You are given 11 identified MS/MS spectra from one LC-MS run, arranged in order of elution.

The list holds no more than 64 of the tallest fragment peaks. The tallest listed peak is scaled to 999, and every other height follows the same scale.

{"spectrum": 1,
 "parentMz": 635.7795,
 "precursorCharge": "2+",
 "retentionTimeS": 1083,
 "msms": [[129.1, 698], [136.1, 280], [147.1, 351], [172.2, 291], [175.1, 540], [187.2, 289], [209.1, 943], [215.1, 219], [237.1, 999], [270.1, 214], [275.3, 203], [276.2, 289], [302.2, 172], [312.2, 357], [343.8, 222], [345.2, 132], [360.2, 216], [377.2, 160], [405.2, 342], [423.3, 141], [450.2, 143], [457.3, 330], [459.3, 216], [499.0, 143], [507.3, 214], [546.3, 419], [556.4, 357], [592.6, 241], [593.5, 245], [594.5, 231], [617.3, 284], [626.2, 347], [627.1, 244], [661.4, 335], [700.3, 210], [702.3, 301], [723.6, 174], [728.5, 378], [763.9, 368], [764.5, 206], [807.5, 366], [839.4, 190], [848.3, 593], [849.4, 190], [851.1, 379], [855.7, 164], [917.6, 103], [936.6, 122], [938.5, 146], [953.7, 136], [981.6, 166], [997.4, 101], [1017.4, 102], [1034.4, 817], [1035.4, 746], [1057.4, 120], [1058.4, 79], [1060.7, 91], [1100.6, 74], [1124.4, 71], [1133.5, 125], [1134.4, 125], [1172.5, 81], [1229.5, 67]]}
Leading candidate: HVWPEDCEQK [good]
Fragment assignments: 237.1 b2, 209.1 a2, 1034.4 y8, 129.1 y1-H2O, 848.3 y7, 147.1 y1, 405.2 b3-H2O, 507.3 y4, 839.4 a7, 849.4 y7 13C, 423.3 b3, 1133.5 y9, 1124.4 b9

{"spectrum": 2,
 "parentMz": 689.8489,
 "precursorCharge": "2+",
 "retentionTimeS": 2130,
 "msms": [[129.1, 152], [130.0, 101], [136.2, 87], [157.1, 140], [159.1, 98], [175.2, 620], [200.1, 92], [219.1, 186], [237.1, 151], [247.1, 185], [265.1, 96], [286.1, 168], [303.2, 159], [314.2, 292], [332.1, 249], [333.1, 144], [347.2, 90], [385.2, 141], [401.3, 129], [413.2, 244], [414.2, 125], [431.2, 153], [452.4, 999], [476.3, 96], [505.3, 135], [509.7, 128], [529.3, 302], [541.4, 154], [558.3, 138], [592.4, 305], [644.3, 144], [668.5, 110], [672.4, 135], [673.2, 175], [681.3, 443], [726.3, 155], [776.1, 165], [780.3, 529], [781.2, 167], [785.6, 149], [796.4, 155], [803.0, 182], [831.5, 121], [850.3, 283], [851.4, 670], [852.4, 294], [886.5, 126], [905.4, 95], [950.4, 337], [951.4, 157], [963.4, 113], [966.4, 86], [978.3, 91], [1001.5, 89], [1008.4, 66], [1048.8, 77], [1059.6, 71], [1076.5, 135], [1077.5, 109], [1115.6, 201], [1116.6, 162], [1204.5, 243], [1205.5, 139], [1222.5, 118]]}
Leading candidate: VFNDCRDIIQR [good]
Fragment assignments: 452.4 y7²⁺, 175.2 y1, 681.3 parent-H2O²⁺, 529.3 y4, 850.3 b7, 1204.5 b10, 219.1 a2, 247.1 b2, 286.1 y2-NH3, 303.2 y2, 644.3 y5, 157.1 y1-H2O, 1205.5 b10 13C, 1076.5 b9, 509.7 y8²⁺, 963.4 b8, 1077.5 b9 13C, 476.3 b4, 1001.5 y8-NH3, 1059.6 b9-NH3

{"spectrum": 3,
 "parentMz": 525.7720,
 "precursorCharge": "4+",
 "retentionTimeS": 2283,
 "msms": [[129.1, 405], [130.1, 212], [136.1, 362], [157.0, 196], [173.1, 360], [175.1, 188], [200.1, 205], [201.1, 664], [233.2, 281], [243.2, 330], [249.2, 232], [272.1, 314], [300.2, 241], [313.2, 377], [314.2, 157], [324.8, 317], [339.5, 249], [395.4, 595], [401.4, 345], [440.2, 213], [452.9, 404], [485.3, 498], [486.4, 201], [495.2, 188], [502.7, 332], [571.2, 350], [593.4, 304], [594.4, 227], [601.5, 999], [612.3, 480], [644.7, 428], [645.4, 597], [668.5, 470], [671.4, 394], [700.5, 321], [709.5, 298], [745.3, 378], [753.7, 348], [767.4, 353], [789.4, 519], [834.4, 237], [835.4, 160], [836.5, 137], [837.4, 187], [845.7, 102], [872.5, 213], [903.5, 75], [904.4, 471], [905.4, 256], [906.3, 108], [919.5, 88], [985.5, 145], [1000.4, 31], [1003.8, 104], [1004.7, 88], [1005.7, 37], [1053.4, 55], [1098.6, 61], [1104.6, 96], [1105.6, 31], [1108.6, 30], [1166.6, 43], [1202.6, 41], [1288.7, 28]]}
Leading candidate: QALPCVAESPTVHVEVHQR [good]
Fragment assignments: 601.5 y10²⁺, 612.3 b6, 904.4 y7, 668.5 y5, 644.7 y11²⁺, 452.9 y7²⁺, 745.3 y13²⁺, 313.2 b3, 767.4 y6, 401.4 y10³⁺, 709.5 y12²⁺, 905.4 y7 13C, 440.2 y3, 200.1 b2, 157.0 y1-H2O or b3²⁺, 175.1 y1, 495.2 b5-H2O, 837.4 y15-NH3²⁺ or y15-H2O²⁺, 985.5 y8-H2O, 845.7 y15²⁺, 1104.6 y9, 1105.6 y9 13C, 1288.7 y11

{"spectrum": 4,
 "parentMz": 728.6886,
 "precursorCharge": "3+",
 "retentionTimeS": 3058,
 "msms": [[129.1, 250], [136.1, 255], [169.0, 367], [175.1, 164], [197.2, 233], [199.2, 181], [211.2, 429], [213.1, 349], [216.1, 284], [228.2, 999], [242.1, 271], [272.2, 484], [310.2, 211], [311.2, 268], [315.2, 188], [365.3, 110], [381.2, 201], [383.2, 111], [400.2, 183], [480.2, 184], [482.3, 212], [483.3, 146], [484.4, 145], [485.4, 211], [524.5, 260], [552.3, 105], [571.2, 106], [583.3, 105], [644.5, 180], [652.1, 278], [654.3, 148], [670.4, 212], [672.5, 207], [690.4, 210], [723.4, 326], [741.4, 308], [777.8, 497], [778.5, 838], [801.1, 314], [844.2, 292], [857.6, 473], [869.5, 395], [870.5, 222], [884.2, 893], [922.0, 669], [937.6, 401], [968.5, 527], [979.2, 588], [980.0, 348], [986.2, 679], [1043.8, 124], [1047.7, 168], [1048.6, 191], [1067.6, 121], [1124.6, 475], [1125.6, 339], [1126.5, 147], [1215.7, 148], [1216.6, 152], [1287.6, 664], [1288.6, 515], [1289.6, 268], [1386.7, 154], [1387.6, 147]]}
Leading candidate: VQSCPDPAVYGVVQSGDHIGR [good]
Fragment assignments: 228.2 b2, 884.2 y17²⁺, 1287.6 y12, 979.2 y19²⁺, 968.5 y9, 1288.6 y12 13C, 777.8 y15²⁺, 1124.6 y11, 211.2 b2-NH3, 869.5 y8, 1125.6 y11 13C, 741.4 y7, 136.1 immonium Y, 870.5 y8 13C, 482.3 y4, 315.2 b3, 644.5 y12²⁺, 175.1 y1, 1386.7 y13, 1216.6 b12, 654.3 y6, 1387.6 y13 13C, 1067.6 y10

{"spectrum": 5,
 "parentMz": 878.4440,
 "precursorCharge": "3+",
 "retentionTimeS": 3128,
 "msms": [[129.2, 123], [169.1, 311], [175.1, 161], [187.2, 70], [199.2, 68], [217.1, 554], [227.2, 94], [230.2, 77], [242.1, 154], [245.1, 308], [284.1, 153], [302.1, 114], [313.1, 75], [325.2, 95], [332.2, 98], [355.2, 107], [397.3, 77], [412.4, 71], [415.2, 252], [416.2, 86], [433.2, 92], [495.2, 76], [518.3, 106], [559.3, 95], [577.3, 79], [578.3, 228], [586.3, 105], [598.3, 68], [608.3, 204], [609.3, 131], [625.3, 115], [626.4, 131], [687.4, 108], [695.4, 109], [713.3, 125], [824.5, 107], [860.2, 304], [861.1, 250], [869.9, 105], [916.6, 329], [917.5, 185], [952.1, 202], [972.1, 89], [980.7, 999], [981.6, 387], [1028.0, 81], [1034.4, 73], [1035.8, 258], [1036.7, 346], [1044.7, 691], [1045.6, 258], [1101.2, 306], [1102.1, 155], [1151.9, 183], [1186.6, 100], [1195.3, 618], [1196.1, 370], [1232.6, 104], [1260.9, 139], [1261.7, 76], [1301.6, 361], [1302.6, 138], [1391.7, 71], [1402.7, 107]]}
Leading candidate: IMSTLQGALAQESACNNTLQQQKR [good]
Fragment assignments: 980.7 y18²⁺, 1044.7 y19²⁺, 1195.3 y22²⁺, 217.1 a2, 916.6 y16²⁺, 245.1 b2, 1101.2 y20²⁺, 860.2 y15²⁺, 415.2 b4-H2O, 952.1 y17²⁺, 1151.9 y21²⁺, 175.1 y1, 1260.9 y23²⁺, 713.3 b7-H2O, 687.4 y5, 824.5 y14²⁺, 518.3 a5, 1232.6 y10, 332.2 b3, 559.3 y4, 227.2 b2-H2O, 433.2 b4, 416.2 b4-H2O 13C

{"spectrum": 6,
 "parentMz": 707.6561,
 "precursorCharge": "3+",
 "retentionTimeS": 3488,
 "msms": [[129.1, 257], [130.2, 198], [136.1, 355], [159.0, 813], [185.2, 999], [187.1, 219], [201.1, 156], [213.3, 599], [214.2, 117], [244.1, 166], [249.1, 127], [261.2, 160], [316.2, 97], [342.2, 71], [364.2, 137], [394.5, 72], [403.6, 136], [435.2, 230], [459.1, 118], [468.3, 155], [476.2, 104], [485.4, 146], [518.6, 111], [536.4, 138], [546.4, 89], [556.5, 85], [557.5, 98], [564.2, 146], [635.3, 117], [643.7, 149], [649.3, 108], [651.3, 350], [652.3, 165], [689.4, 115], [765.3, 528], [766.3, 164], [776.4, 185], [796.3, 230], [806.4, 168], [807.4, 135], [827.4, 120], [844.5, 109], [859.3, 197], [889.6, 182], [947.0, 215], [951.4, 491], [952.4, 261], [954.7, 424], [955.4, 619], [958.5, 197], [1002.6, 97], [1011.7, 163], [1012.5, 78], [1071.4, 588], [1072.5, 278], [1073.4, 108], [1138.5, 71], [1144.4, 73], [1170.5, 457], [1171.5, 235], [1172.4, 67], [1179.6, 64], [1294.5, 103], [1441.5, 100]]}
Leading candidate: VLMAQHFDEVWNSEACNK [good]
Fragment assignments: 185.2 a2, 159.0 immonium W, 213.3 b2, 1071.4 b9, 765.3 y7, 951.4 y8, 1170.5 b10, 954.7 y16²⁺, 651.3 y6, 1072.5 b9 13C, 952.4 y8 13C, 129.1 y1-H2O, 1171.5 b10 13C, 435.2 y4, 889.6 y15²⁺, 244.1 y2-NH3, 652.3 y6 13C, 766.3 y7 13C, 1011.7 y17²⁺, 261.2 y2, 564.2 y5, 536.4 b9²⁺, 364.2 y3, 827.4 b7, 476.2 y8²⁺, 1294.5 y11, 1441.5 y12, 1002.6 y17-H2O²⁺, 316.2 a3, 1179.6 y10

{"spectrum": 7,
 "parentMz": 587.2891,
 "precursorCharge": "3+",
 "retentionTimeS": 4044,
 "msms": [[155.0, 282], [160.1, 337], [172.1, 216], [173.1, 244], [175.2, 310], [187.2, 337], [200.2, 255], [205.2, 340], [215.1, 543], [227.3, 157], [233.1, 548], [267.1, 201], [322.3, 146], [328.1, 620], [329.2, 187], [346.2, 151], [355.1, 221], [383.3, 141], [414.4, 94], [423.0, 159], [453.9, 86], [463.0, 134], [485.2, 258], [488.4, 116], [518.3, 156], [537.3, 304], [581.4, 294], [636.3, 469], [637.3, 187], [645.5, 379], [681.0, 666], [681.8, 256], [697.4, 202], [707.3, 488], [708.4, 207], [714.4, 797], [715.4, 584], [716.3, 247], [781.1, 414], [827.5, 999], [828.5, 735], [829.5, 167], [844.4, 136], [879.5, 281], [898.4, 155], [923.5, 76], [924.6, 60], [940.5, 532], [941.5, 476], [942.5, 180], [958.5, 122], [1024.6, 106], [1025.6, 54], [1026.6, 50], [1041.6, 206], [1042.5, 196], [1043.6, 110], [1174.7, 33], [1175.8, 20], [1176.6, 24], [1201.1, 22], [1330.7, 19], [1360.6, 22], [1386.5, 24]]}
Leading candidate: QASLADCLNHAVGFASR [good]
Fragment assignments: 714.4 b14²⁺, 681.0 y13²⁺, 707.3 y7, 636.3 y6, 781.1 y15²⁺, 645.5 y12²⁺, 175.2 y1, 537.3 y5, 581.4 parent-H2O³⁺, 200.2 b2, 172.1 a2, 708.4 y7 13C, 637.3 y6 13C, 423.0 y8²⁺, 518.3 b10-H2O²⁺, 898.4 b9-H2O, 383.3 b4-NH3, 844.4 y8, 958.5 y9, 1174.7 y11, 1360.6 y13, 1175.8 y11 13C

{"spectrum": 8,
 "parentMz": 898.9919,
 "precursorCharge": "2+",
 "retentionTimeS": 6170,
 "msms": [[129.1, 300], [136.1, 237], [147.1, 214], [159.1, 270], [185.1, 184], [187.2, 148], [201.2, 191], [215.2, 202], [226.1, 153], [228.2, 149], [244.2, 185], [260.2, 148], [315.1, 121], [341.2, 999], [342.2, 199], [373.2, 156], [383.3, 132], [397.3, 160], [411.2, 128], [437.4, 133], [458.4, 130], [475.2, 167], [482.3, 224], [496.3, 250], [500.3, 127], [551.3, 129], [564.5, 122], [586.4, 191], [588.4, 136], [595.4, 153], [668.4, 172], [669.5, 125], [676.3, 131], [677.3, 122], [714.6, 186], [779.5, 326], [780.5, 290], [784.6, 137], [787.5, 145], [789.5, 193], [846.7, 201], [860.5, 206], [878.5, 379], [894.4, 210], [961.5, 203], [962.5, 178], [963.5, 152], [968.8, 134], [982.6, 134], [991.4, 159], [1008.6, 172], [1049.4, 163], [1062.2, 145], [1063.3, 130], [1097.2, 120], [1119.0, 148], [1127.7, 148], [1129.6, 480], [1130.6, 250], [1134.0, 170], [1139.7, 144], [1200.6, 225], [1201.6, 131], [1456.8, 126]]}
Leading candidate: WPSLLAPYQACLIPPK [good]
Fragment assignments: 341.2 y3, 1129.6 y10, 129.1 y1-H2O, 1130.6 y10 13C, 136.1 immonium Y, 1200.6 y11, 147.1 y1, 244.2 y2, 668.4 b6, 226.1 y2-H2O, 1127.7 b10, 1201.6 y11 13C, 1456.8 b13

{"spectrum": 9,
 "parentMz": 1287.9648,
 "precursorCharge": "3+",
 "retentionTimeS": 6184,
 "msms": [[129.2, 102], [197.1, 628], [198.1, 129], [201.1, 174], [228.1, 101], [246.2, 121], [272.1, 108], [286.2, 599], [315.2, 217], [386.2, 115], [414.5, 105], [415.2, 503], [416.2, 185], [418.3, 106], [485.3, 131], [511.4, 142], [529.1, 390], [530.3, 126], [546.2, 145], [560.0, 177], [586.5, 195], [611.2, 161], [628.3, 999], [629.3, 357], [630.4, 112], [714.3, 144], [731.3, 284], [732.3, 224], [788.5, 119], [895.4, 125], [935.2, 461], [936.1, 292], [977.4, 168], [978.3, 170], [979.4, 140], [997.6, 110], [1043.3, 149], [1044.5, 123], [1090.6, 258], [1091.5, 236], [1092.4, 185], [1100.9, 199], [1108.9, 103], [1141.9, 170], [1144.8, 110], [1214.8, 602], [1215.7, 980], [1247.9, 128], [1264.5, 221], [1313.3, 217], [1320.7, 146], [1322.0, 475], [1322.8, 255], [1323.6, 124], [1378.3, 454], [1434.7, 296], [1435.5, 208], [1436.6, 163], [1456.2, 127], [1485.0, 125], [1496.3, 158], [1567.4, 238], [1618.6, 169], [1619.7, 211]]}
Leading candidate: [+42.0106]-TAAENVCYTLINVPMDSEPPSEISLKNDLEKGDVK [good]
Fragment assignments: 628.3 b6, 197.1 b2-H2O, 1214.8 y22²⁺, 286.2 b3, 415.2 b4, 935.2 y17²⁺, 529.1 b5, 629.3 b6 13C, 1434.7 b13, 731.3 b7, 1264.5 y23²⁺, 1435.5 b13 13C, 1100.9 y20²⁺, 416.2 b4 13C, 978.3 b9-NH3, 977.4 b9-H2O, 611.2 b6-NH3, 1043.3 y19²⁺, 546.2 y5, 714.3 b7-NH3, 530.3 b5 13C, 1485.0 y27²⁺, 246.2 y2, 788.5 y7, 997.6 b18²⁺, 418.3 y4, 129.2 y1-H2O, 228.1 y2-H2O

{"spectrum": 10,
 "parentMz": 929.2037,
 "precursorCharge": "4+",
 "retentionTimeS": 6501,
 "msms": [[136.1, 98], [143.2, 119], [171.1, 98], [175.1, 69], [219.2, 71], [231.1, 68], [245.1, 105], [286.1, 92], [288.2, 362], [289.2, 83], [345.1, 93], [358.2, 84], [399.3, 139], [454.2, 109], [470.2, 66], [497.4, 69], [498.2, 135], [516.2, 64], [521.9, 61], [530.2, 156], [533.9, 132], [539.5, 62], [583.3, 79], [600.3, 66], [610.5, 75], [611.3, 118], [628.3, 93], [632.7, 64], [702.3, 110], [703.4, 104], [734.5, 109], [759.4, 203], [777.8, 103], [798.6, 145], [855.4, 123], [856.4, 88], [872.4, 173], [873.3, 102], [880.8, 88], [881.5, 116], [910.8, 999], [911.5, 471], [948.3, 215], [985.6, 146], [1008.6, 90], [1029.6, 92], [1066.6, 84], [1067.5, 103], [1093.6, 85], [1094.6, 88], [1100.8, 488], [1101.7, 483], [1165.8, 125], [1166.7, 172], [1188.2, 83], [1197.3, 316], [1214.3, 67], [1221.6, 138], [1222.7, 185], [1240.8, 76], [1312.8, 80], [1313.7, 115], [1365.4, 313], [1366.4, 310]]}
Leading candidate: GIDDNLDEIPDGEMPQVDHLVFVVHGIGPVCDLR [good]
Fragment assignments: 910.8 y25³⁺ or b17-H2O²⁺, 1100.8 y20²⁺, 288.2 y2, 1197.3 b11, 1365.4 y25²⁺, 948.3 y26³⁺ or b26³⁺, 759.4 y7, 872.4 b8 or y8, 1221.6 y22-H2O²⁺, 498.2 b5-NH3, 533.9 y10²⁺, 1165.8 y11, 855.4 y8-NH3 or b8-NH3, 143.2 a2, 611.3 b6-NH3, 702.3 y6, 1067.5 y29³⁺, 777.8 y21³⁺, 171.1 b2, 628.3 b6, 286.1 b3, 1029.6 y28³⁺, 1093.6 b20-H2O²⁺, 1066.6 y10, 583.3 y11²⁺, 610.5 b6-H2O, 175.1 y1, 497.4 b5-H2O, 600.3 a6, 632.7 y12²⁺

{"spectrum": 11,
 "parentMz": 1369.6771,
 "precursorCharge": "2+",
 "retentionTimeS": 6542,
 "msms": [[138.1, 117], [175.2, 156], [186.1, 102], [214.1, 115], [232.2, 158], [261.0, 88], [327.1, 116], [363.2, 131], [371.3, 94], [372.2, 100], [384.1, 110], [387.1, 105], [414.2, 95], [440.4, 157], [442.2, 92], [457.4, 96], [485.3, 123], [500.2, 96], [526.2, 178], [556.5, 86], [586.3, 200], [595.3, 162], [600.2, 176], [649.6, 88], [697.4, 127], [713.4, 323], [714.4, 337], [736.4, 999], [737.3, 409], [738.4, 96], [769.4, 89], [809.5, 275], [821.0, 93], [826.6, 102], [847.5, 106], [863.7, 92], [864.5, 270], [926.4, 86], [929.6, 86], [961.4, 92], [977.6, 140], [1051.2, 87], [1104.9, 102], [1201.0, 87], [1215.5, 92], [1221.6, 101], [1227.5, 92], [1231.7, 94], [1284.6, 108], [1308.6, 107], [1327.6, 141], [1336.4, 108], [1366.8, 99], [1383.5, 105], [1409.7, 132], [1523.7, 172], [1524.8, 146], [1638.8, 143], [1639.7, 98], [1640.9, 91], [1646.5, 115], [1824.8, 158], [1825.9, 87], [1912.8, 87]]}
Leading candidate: NVTGLDLLSSVDGGTSDEIQPLYMGR isolated at M+1 [good]
Fragment assignments: 736.4 y6, 737.3 y6 13C, 713.4 b7, 809.5 b8-NH3, 864.5 y7, 526.2 y4, 600.2 b6, 1523.7 y14, 232.2 y2, 1824.8 y17, 175.2 y1, 1524.8 y14 13C, 1638.8 y15, 977.6 y8, 1409.7 y12, 363.2 y3, 485.3 b5, 214.1 b2, 1308.6 y11, 847.5 y7-NH3, 826.6 b8, 186.1 a2, 1221.6 y10, 372.2 b4, 1639.7 y15 13C, 1825.9 y17 13C

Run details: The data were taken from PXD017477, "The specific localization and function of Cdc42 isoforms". The analysed material came from Homo sapiens. The study asks whether the two splice isoforms of CDC42, the ubiquitous (CDC42u) and the brain isoform (CDC42b), bind different partners. GFP-tagged constitutively active forms of each isoform, and a GFP-only control, were expressed in HEK cells and pulled down with GFP-Trap beads. Co-precipitated proteins were identified by LC-MS/MS with 4 replicates per condition. Sample details: strain: HEK; material: cell lysate; extract: GFP-Trap immunoprecipitation, on-bead trypsin/LysC digest; time: 2 days after transfection. Proteins were subjected to digestion with trypsin. Fragment spectra were generated by HCD and measured on Orbitrap Fusion. MS2 resolution: low (0.5 m/z tolerance).